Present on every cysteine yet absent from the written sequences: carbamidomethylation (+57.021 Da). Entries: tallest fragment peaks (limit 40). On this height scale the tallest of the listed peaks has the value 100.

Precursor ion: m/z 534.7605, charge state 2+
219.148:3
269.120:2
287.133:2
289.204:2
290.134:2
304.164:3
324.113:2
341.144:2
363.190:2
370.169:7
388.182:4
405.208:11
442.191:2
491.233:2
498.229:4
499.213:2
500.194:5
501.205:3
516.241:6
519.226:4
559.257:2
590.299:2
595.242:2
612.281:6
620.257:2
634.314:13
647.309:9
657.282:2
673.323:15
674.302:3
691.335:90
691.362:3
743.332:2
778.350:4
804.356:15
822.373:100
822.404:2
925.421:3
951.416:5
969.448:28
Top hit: VFMGTQTER [0.99]
Modified residues: none
Elemental formula: C45H73N13O15S
Calculated monoisotopic mass: 1067.5070 Da
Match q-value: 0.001
Measured neutral mass: 1067.506 Da
Residues the ladder does not order: T5-Q6, E8-R9
Fragment assignments: 219.148: a(2), 287.133: y(2)-NH3, 304.164: y(2), 388.182: y(3)-NH3, 405.208: y(3), 516.241: y(4)-NH3, 634.314: y(5), 673.323: y(6)-H2O, 674.302: y(6)-NH3, 691.335: y(6), 804.356: y(7)-H2O, 822.373: y(7), 969.448: y(8)

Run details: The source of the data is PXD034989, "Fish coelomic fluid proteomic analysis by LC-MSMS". The enzyme used for digestion was trypsin. Recorded on timsTOF Pro.